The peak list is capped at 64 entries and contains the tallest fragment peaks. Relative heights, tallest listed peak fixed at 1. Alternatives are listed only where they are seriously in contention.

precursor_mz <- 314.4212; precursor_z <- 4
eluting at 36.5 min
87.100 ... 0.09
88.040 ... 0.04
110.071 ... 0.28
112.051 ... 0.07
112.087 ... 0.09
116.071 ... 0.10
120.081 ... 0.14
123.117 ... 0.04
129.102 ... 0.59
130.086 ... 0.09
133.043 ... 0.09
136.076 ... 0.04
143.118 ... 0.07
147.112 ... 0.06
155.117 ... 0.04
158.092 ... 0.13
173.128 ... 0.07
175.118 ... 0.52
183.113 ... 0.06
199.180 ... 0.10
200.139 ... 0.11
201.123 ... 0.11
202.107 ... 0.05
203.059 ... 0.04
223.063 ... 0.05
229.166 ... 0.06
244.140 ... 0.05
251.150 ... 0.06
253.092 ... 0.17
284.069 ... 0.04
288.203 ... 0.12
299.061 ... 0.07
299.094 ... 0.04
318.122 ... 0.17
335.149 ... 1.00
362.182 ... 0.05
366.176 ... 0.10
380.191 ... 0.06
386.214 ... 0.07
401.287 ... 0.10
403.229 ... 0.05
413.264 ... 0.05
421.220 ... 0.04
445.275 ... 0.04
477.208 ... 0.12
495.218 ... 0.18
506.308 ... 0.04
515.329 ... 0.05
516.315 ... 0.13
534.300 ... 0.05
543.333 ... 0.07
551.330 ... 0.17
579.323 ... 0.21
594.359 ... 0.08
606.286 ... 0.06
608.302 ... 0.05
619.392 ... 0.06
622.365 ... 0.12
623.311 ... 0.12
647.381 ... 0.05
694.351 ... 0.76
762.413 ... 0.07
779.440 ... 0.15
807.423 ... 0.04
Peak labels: y1 (175.118), y2 (335.149), b2 (200.139), b5 (579.323), b6 (694.351), y1-NH3 (158.092), y2-NH3 (318.122), b2-NH3 (183.113), a5 (551.330), internal LH (251.150), internal HD (253.092), internal ELH-H2O (362.182), internal LHD (366.176), internal ELH (380.191), internal ELHD (495.218), imm. D (88.040), imm. H (110.071), imm. R-NH3 (112.087), imm. C(cam) (133.043)
Hits:
  AKELHDLIC(cam)R | 98%
Modifications: carbamidomethylation on C9; Formula: C53H91N17O16S; Backbone bonds with an ion: 5 of 9; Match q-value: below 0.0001; Precursor neutral mass: 1253.656 Da

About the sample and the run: The sample is from Schistosoma mansoni. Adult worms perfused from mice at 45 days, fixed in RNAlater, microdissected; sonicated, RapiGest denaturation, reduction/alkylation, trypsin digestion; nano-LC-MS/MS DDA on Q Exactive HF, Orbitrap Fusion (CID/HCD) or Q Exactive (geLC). Sample details: material: male posterior third (back end); time: adult, 45 days after mouse infection; sex: male. Enzyme used for proteolysis: trypsin.